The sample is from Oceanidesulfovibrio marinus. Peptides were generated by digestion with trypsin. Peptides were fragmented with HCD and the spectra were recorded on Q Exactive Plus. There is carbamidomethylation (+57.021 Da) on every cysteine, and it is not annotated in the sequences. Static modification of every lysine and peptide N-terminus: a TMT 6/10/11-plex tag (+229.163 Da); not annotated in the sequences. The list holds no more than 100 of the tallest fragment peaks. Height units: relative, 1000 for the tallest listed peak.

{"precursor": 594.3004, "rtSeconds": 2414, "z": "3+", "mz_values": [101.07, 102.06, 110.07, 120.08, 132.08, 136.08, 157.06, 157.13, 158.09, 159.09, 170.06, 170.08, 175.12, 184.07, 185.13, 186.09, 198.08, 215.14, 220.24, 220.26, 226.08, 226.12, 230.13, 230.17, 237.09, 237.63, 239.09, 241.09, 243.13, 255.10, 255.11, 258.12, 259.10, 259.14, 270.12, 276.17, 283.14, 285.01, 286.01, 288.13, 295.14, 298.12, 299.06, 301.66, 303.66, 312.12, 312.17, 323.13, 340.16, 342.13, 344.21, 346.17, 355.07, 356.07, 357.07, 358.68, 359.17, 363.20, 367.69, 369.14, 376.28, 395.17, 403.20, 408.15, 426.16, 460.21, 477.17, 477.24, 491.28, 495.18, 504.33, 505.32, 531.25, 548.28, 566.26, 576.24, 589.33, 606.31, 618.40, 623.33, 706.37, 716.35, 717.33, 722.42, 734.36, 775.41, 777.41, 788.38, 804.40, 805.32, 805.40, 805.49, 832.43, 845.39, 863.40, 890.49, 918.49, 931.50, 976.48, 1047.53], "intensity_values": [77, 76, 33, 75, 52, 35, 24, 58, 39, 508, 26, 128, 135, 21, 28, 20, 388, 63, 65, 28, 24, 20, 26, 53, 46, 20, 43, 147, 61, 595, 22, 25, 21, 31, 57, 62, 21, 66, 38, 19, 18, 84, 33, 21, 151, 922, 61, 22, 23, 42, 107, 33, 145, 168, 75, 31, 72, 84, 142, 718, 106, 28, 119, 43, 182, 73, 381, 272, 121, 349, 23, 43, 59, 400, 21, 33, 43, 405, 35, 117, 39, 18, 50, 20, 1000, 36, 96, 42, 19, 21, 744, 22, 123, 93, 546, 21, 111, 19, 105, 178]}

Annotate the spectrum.
175.12 -> y1 | 276.17 -> y2 | 363.20 -> y3 | 477.24 -> y4 | 548.28 -> y5 | 863.40 -> y7 | 976.48 -> y8 | 344.21 -> b1 | 491.28 -> b2 | 606.31 -> b3 | 734.36 -> b4 | 805.40 -> b5 | 918.49 -> b6 | 1047.53 -> b7 | 158.09 -> y1-17 | 259.14 -> y2-17 | 346.17 -> y3-17 | 460.21 -> y4-17 | 531.25 -> y5-17 | 358.68 -> y6-18^2+ | 359.17 -> y6-17^2+ | 845.39 -> y7-18 | 716.35 -> b4-18 | 717.33 -> b4-17 | 788.38 -> b5-17 | 706.37 -> a4 | 777.41 -> a5 | 890.49 -> a6 | 157.13 -> AI-28 internal | 185.13 -> AI internal | 186.09 -> AN internal | 215.14 -> IE-28 internal | 230.13 -> WA-28 internal | 243.13 -> IE internal | 258.12 -> WA internal | 101.07 -> Imm-Q | 102.06 -> Imm-E | 120.08 -> Imm-F | 159.09 -> Imm-W | 230.17 -> tag ion

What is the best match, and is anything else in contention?
NFDQAIEWANSTR, probability 99%

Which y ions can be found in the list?
y1, y2, y3, y4, y5, y7 and y8.

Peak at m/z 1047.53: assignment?
mz=1047.53; ion=b7; description=the first 7 residues (NFDQAIE), charge 1+

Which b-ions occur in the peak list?
b1, b2, b3, b4, b5, b6 and b7.

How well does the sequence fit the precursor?
Compared with the calculated m/z (594.2987), the error amounts to +2.8 ppm.